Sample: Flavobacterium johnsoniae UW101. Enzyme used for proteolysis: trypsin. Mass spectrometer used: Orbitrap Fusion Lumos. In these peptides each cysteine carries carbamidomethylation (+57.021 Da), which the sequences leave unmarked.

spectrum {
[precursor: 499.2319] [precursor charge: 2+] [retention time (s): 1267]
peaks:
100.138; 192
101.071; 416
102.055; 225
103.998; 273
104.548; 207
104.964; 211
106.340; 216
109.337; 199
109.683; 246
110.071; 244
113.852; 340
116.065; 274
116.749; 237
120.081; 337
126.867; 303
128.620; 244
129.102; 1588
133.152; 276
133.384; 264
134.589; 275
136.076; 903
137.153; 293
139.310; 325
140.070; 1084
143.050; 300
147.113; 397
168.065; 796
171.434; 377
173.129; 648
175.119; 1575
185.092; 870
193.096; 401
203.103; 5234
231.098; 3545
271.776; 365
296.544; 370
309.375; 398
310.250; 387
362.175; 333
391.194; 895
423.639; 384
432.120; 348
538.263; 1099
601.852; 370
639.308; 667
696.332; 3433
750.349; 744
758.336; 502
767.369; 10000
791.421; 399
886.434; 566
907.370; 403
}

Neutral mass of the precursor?
Applying (m/z − 1.00728) × 2 yields 996.449 Da.

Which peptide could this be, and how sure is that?
TEAGTFTDR
Probability: 0.99
Close rivals: n/a

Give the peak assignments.
102.055 [E immonium], 120.081 [F immonium], 175.119 [y1], 203.103 [a2], 231.098 [b2], 391.194 [y3], 538.263 [y4], 639.308 [y5], 696.332 [y6], 750.349 [y7-NH3], 767.369 [y7]